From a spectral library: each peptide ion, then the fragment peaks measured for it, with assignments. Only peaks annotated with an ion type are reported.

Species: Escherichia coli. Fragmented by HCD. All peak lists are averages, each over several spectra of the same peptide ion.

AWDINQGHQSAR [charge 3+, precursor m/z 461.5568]
Ion at 101.0713, int. 19 = imm. Q
Ion at 110.0716, int. 34 = imm. H
Ion at 159.0915, int. 39 = imm. W
Ion at 175.1194, int. 82 = y1
Ion at 230.1291, int. 97 = a2
Ion at 258.1240, int. 51 = b2
Ion at 333.1889, int. 35 = y3
Ion at 373.1518, int. 20 = b3
Ion at 383.1922, int. 17 = y7-H2O^2+
Ion at 383.6829, int. 22 = y7-NH3^2+
Ion at 440.7040, int. 36 = y8-NH3^2+
Ion at 449.2182, int. 65 = y8^2+
Ion at 505.7604, int. 38 = y9^2+
Ion at 554.7606, int. 32 = y10-NH3^2+
Ion at 563.2731, int. 93 = y10^2+
Ion at 598.3059, int. 34 = y5
Ion at 655.3270, int. 100 = y6
Ion at 766.3608, int. 15 = y7-NH3
Ion at 783.3823, int. 35 = y7
Ion at 897.4264, int. 56 = y8
How sure: 0.99

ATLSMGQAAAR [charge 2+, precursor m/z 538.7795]
Ion at 145.0970, int. 16 = a2
Ion at 155.0817, int. 11 = b2-H2O
Ion at 158.0923, int. 22 = y1-NH3
Ion at 173.0923, int. 21 = b2
Ion at 175.1188, int. 75 = y1
Ion at 268.1667, int. 34 = b3-H2O
Ion at 388.2313, int. 12 = y4
Ion at 573.3116, int. 85 = y6
Ion at 704.3505, int. 46 = y7
Ion at 742.3550, int. 23 = b8-H2O
Ion at 791.3831, int. 100 = y8
Ion at 904.4692, int. 29 = y9
How sure: 0.99

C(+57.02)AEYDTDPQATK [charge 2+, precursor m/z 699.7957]
Ion at 129.1025, int. 23 = y1-H2O
Ion at 130.0868, int. 7 = y1-NH3
Ion at 133.0432, int. 22 = a1
Ion at 136.0760, int. 17 = imm. Y
Ion at 147.1129, int. 14 = y1
Ion at 201.0875, int. 4 = int. AE
Ion at 204.0805, int. 91 = a2
Ion at 214.0640, int. 3 = b2-H2O
Ion at 226.1188, int. 16 = int. PQ
Ion at 232.0753, int. 74 = b2
Ion at 248.1610, int. 9 = y2
Ion at 297.1567, int. 13 = int. PQA
Ion at 319.1974, int. 14 = y3
Ion at 333.1238, int. 4 = a3
Ion at 343.1074, int. 5 = b3-H2O
Ion at 361.1178, int. 76 = b3
Ion at 398.2038, int. 7 = int. PQAT
Ion at 447.2591, int. 3 = y4
Ion at 526.3020, int. 9 = y5-H2O
Ion at 544.3101, int. 100 = y5
Ion at 659.3381, int. 7 = y6
Ion at 760.3851, int. 15 = y7
Ion at 875.4140, int. 21 = y8
Ion at 1038.4730, int. 25 = y9
Ion at 1149.5166, int. 5 = y10-H2O
Ion at 1167.5186, int. 18 = y10
How sure: 0.99

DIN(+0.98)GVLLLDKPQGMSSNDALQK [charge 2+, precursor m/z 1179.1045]
Ion at 258.1442, int. 18 = y2-NH3
Ion at 272.1235, int. 11 = int. N(+0.98)GV
Ion at 275.1712, int. 15 = y2
Ion at 341.1821, int. 36 = int. DKP
Ion at 428.2138, int. 69 = int. DALQ
Ion at 459.2926, int. 20 = y4
Ion at 500.2307, int. 20 = b5
Ion at 613.3209, int. 30 = b6
Ion at 702.3436, int. 12 = y13^2+
Ion at 726.4064, int. 27 = b7
Ion at 839.4735, int. 12 = b8
Ion at 862.4257, int. 15 = y8
Ion at 872.9431, int. 11 = y16^2+
Ion at 929.4871, int. 13 = y17^2+
Ion at 1007.5378, int. 45 = y19^2+
Ion at 1050.4885, int. 19 = y10
Ion at 1065.0430, int. 26 = y20^2+
Ion at 1121.5989, int. 18 = y21^2+
Ion at 1170.0815, int. 14 = prec-H2O^2+
Ion at 1170.6008, int. 32 = prec-NH3^2+
Ion at 1275.6025, int. 100 = y12
Ion at 1403.7023, int. 30 = y13
Ion at 1518.7206, int. 32 = y14
Ion at 1631.8069, int. 26 = y15
Ion at 1744.8840, int. 12 = y16
How sure: 0.99

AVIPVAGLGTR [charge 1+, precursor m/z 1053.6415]
Ion at 86.0970, int. 38 = imm. L/I
Ion at 112.0874, int. 26 = imm. R-NH3
Ion at 129.1134, int. 6 = imm. R
Ion at 143.1181, int. 6 = a2
Ion at 169.1332, int. 21 = int. PV-CO
Ion at 175.1187, int. 100 = y1
Ion at 197.1289, int. 9 = int. PV
Ion at 268.1650, int. 48 = int. PVA
Ion at 276.1668, int. 7 = y2
Ion at 284.1976, int. 19 = b3
Ion at 325.1871, int. 22 = int. PVAG
Ion at 333.1884, int. 12 = y3
Ion at 381.2512, int. 19 = b4
Ion at 446.2716, int. 6 = y4
Ion at 480.3169, int. 8 = b5
Ion at 486.2667, int. 12 = y5-NH3
Ion at 495.2913, int. 8 = int. PVAGLG
Ion at 503.2984, int. 9 = y5
Ion at 551.3576, int. 19 = b6
Ion at 557.3040, int. 26 = y6-NH3
Ion at 574.3341, int. 9 = y6
Ion at 608.3794, int. 30 = b7
Ion at 721.4608, int. 12 = b8
Ion at 753.4265, int. 89 = y8-NH3
Ion at 770.4525, int. 26 = y8
Ion at 866.5143, int. 6 = y9-NH3
Ion at 1035.6254, int. 20 = prec-H2O
Ion at 1036.6141, int. 17 = prec-NH3
How sure: 0.99